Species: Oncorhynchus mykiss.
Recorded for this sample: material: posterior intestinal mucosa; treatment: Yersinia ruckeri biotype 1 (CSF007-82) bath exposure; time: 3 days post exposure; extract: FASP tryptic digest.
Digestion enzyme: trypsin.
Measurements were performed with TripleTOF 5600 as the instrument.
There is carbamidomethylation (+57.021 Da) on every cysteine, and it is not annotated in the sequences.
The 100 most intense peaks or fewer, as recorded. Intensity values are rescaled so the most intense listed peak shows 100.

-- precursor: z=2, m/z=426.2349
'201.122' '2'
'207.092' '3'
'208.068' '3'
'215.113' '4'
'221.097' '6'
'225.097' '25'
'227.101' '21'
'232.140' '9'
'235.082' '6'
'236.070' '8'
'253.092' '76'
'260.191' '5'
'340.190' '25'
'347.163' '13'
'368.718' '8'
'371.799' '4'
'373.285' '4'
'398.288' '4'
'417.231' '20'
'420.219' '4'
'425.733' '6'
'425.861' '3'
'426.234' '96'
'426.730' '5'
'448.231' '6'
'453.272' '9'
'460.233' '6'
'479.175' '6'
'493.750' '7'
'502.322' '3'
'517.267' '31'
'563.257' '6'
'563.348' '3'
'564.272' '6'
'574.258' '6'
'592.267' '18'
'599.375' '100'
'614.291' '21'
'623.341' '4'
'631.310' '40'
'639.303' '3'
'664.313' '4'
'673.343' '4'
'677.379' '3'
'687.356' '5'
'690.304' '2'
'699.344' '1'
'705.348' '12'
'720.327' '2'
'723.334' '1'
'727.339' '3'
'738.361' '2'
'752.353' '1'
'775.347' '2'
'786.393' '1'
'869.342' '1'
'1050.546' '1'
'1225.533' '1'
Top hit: DHPEILK
Estimated confidence: 0.99
Formula: C38H62N10O12; Theoretical neutral mass: 850.4549 Da; Bond coverage: 6 of 6; Precursor neutral mass: 850.455 Da
Fragment matches: 599.375 y5+ | 426.234 precursor++ | 253.092 b2+ | 225.097 a2+ | 227.101 PE internal | 417.231 precursor-H2O++ | 592.267 b5+ | 705.348 b6+ | 453.272 PEIL internal | 368.718 y6++ | 564.272 a5+ | 235.082 b2-H2O+ | 574.258 b5-H2O+ | 260.191 y2+ | 687.356 b6-H2O+ | 373.285 y3+ | 502.322 y4+